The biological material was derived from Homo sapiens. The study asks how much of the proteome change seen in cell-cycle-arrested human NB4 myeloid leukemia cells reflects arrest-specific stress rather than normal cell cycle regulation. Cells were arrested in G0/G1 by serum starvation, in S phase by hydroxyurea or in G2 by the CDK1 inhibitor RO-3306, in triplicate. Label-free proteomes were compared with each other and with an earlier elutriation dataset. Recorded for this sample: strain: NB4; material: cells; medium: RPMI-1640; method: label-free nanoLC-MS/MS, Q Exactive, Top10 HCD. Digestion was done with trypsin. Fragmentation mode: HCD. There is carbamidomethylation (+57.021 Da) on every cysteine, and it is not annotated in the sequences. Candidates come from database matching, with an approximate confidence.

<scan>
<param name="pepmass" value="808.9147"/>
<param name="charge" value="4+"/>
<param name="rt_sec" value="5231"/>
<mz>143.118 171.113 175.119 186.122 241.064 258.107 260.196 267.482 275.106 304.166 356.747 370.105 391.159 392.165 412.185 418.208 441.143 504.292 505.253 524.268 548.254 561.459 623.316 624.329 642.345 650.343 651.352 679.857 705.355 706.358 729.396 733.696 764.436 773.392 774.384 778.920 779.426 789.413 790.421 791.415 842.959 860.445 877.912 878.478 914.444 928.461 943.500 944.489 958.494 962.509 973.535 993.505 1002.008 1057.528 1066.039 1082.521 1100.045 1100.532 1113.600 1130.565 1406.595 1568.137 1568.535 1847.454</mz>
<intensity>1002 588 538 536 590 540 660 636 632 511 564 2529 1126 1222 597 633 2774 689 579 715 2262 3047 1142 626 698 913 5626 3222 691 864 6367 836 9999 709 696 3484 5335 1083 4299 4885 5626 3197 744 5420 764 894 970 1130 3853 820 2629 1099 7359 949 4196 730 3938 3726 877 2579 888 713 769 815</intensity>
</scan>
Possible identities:
  VGKDELFALEQSCAQVVLQAANERNVSTR (prob. 99%)
PTMs: only the fixed ones
Elemental formula: C136H226N42O47S
Precursor mass error: -0.3 ppm
Bonds covered: 14 of 28
Source protein: Fascin (FSCN1, Q16658)
Species: Homo sapiens
Residues whose order the peaks leave open: V1-L6, Q19-T28
Peak identities: y1 at 175.12; internal-GK at 186.12; internal-EQ at 258.11; y11^2+ at 623.32; b6-18 at 624.33; b6 at 642.35; y12^2+ at 679.86; y13^2+ at 729.40; y14^2+ at 778.92; y14^2+ isotope at 779.43; b7 at 789.41; y15^2+ at 842.96; b8 at 860.45; y16^2+ at 878.48; y17^2+ at 958.49; b9 at 973.54; y18-17^2+ at 993.51; y18^2+ at 1002.01; y19-17^2+ at 1057.53; y19^2+ at 1066.04; y10-17 at 1100.53; y20^2+ at 1130.57